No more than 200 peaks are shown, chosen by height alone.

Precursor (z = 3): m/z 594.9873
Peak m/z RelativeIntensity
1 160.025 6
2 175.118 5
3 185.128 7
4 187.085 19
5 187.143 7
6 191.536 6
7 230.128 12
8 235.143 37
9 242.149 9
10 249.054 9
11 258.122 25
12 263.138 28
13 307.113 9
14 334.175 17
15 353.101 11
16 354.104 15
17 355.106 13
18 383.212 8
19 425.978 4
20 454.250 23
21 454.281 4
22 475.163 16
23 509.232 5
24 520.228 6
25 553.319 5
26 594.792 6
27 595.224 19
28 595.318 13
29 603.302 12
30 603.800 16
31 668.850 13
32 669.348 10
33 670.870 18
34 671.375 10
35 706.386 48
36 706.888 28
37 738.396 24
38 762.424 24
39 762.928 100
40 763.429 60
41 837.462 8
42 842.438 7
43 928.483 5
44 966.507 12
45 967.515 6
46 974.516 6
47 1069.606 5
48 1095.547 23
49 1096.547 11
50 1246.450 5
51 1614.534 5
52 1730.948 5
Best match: VYALLQEEVNAVAHAR, firm
Modified residues: none; Molecular formula: C79H127N23O24; Precursor error: -1.3 ppm; Intensity explained: 34%; Bonds covered: 12 of 15; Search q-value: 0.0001; Order not shown by the fragments: L5-Q6, N10-A11, H14-A15
Assigned peaks: 175.12 [y(1)] | 235.14 [a(2)] | 242.15 [int AVA] | 263.14 [b(2)] | 334.18 [b(3)] | 383.21 [y(3)] | 454.25 [y(4)] | 553.32 [y(5)] | 603.30 [y(11)-H2O^2] | 603.80 [y(11)-NH3^2] | 668.85 [y(12)^2] | 669.35 [y(12)^2 iso1] | 738.40 [y(7)] | 837.46 [y(8)] | 842.44 [y(15)^2] | 966.51 [y(9)] | 967.52 [y(9) iso1] | 1095.55 [y(10)] | 1096.55 [y(10) iso1]

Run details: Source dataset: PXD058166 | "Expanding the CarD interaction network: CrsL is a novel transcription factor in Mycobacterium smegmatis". Sample species: Mycolicibacterium smegmatis. Experimental condition: material: cells; genotype: ApeB-FLAG; treatment: anhydrotetracycline induction; dose: 10 ng/mL anhydrotetracycline; time: stationary phase (24 h); medium: Middlebrook 7H9 with 0.2% glycerol and 0.05% Tween 80; extract: anti-FLAG immunoprecipitation eluate. The enzyme used for digestion was trypsin. How were the spectra acquired? On Orbitrap Fusion Lumos, using HCD.